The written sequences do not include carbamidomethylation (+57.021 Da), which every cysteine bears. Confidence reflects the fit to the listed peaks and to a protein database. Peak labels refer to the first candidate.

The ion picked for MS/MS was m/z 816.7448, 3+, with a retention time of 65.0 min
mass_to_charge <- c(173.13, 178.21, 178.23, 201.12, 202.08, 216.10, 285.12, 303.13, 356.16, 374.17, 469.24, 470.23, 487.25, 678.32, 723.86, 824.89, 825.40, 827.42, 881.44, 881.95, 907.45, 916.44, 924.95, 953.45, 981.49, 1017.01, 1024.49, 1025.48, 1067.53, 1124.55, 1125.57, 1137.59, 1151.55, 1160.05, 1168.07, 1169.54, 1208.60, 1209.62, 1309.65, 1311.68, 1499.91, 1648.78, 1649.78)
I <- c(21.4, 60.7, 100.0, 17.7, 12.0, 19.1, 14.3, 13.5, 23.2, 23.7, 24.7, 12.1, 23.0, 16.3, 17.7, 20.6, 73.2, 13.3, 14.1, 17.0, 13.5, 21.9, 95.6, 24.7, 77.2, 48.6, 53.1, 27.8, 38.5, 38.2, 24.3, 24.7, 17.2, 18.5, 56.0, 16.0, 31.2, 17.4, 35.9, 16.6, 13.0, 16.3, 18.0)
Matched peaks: {"y4": 678.32, "y5": 825.40, "y6": 953.45, "y7": 1024.49, "y8": 1137.59, "y9": 1208.60, "y10": 1309.65, "y11^2+": 723.86, "y13": 1648.78, "y13^2+": 824.89, "y14^2+": 881.44, "y15^2+": 924.95, "y16^2+": 981.49, "y17^2+": 1017.01, "y18^2+": 1067.53, "y19^2+": 1124.55, "y20^2+": 1168.07, "b2": 201.12, "b5": 487.25, "b20^2+": 1151.55, "y15-NH3^2+": 916.44, "b5-H2O": 469.24, "b5-NH3": 470.23, "a2": 173.13, "int. SN": 202.08, "int. NT": 216.10, "int. SNT-H2O": 285.12, "int. SNT": 303.13, "int. SNTA": 374.17, "y13 isotope": 1649.78}
Sequence: ISNTAISISDHTALAQFCK(gg)EK [80%]; ISNTAISISDHTALAQFCKEK(gg) [15%]
Precursor neutral mass: 2447.213 Da

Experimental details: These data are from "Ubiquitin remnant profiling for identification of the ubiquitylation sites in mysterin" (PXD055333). Sample organism: Homo sapiens. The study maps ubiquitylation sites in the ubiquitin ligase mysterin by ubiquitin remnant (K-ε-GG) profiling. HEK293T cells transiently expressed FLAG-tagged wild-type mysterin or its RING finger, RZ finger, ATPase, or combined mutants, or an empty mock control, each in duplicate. The proteins were cleaved with trypsin. Spectra were acquired by HCD fragmentation; the instrument was Orbitrap Fusion Lumos.